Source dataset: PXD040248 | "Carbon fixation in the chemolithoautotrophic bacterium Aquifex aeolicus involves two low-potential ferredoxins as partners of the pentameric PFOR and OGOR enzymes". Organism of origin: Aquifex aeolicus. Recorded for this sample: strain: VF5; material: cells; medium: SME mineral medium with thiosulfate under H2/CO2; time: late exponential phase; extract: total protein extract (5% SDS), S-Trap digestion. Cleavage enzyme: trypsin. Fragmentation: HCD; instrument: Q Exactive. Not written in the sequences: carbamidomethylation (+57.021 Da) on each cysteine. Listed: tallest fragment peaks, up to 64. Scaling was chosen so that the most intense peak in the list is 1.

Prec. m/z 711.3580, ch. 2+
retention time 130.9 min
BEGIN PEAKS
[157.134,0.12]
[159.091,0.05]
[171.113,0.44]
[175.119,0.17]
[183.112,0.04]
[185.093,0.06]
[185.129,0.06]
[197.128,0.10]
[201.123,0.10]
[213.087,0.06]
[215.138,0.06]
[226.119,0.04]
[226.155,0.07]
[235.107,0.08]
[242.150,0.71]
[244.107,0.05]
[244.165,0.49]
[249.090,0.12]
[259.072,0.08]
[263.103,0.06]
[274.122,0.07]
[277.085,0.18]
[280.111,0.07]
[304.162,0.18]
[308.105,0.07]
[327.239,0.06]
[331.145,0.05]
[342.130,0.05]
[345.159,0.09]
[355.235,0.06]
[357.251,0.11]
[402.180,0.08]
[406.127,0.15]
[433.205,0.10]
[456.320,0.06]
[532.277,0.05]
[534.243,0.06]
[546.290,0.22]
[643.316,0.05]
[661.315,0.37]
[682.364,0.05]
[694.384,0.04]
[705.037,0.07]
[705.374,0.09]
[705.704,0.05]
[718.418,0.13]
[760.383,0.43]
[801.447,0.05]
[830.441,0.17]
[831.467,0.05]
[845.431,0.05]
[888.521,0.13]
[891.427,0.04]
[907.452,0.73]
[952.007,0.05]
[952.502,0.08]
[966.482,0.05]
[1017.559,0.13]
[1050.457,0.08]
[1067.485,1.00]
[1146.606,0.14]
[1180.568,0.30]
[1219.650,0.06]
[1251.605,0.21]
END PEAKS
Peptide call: GIALCFVDIEER
Confidence in the match: 99%
Formula: C62H100N16O20S
Monoisotopic mass: 1420.7021 Da
Backbone bonds with an ion: 10 of 11
Source protein: Aminomethyltransferase (gcvT, O67441)
Taxon: Aquifex aeolicus
Residues the ladder does not order: G1-I2
Peaks accounted for:
BEGIN PEAKS
[157.134,0.12] "internal IA-CO"
[159.091,0.05] "unknown"
[171.113,0.44] "b2+"
[175.119,0.17] "y1+"
[183.112,0.04] "unknown"
[185.093,0.06] "unknown"
[185.129,0.06] "internal IA"
[197.128,0.10] "unknown"
[201.123,0.10] "unknown"
[213.087,0.06] "unknown"
[215.138,0.06] "unknown"
[226.119,0.04] "unknown"
[226.155,0.07] "unknown"
[235.107,0.08] "unknown"
[242.150,0.71] "b3+"
[244.107,0.05] "unknown"
[244.165,0.49] "unknown"
[249.090,0.12] "unknown"
[259.072,0.08] "unknown"
[263.103,0.06] "unknown"
[274.122,0.07] "internal LC"
[277.085,0.18] "unknown"
[280.111,0.07] "internal CF-CO"
[304.162,0.18] "y2+"
[308.105,0.07] "internal CF"
[327.239,0.06] "a4+"
[331.145,0.05] "unknown"
[342.130,0.05] "unknown"
[345.159,0.09] "internal ALC"
[355.235,0.06] "b4+"
[357.251,0.11] "unknown"
[402.180,0.08] "unknown"
[406.127,0.15] "unknown"
[433.205,0.10] "y3+"
[456.320,0.06] "unknown"
[532.277,0.05] "unknown"
[534.243,0.06] "y8++"
[546.290,0.22] "y4+"
[643.316,0.05] "unknown"
[661.315,0.37] "y5+"
[682.364,0.05] "unknown"
[694.384,0.04] "unknown"
[705.037,0.07] "unknown"
[705.374,0.09] "unknown"
[705.704,0.05] "unknown"
[718.418,0.13] "unknown"
[760.383,0.43] "y6+"
[801.447,0.05] "unknown"
[830.441,0.17] "unknown"
[831.467,0.05] "unknown"
[845.431,0.05] "unknown"
[888.521,0.13] "unknown"
[891.427,0.04] "unknown"
[907.452,0.73] "y7+"
[952.007,0.05] "unknown"
[952.502,0.08] "unknown"
[966.482,0.05] "unknown"
[1017.559,0.13] "unknown"
[1050.457,0.08] "y8-NH3+"
[1067.485,1.00] "y8+"
[1146.606,0.14] "unknown"
[1180.568,0.30] "y9+"
[1219.650,0.06] "unknown"
[1251.605,0.21] "y10+"
END PEAKS